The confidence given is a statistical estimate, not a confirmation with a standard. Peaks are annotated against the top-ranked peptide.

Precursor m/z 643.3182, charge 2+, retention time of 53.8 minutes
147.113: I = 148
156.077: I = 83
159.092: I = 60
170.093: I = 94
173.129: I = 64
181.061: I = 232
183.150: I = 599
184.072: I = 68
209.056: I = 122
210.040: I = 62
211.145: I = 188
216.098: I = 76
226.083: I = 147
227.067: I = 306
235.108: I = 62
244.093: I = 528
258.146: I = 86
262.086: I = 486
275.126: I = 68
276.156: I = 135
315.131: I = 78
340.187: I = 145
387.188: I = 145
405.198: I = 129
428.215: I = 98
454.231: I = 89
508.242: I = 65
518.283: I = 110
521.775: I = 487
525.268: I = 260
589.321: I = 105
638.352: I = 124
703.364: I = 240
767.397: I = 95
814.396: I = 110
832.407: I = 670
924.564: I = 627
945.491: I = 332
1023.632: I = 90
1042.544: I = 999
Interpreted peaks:
mz,ion
1042.544,y9
832.407,y7
183.150,internal PI-CO
244.093,b2
521.775,y9++
945.491,y8
227.067,b2-NH3
525.268,internal PIENA
703.364,y6
211.145,internal PI
147.113,y1
226.083,b2-H2O
387.188,y3-H2O
340.187,internal PIE
276.156,y2
405.198,y3
638.352,internal PIENAI
814.396,y7-H2O
518.283,y4
589.321,y5
428.215,internal IENA
454.231,b4
258.146,y2-H2O
315.131,internal ENA
216.098,a2
Top hit: DQPIENAIEEK
Est. probability: 99%
Precursor error: +1.6 ppm
Matched intensity: 74%
Cleavages seen: 9 of 10
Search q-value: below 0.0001
Source protein: A kinase (PRKA) anchor protein 12b (akap12b, A0A0R4IC31)
Protein positions: 1040-1050
Observed mass: 1284.622 Da
Order taken from the database: D1-Q2

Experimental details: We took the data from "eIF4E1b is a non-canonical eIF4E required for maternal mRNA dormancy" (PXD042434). The sample was taken from Danio rerio. Protease: trypsin. The data were collected using HCD fragmentation.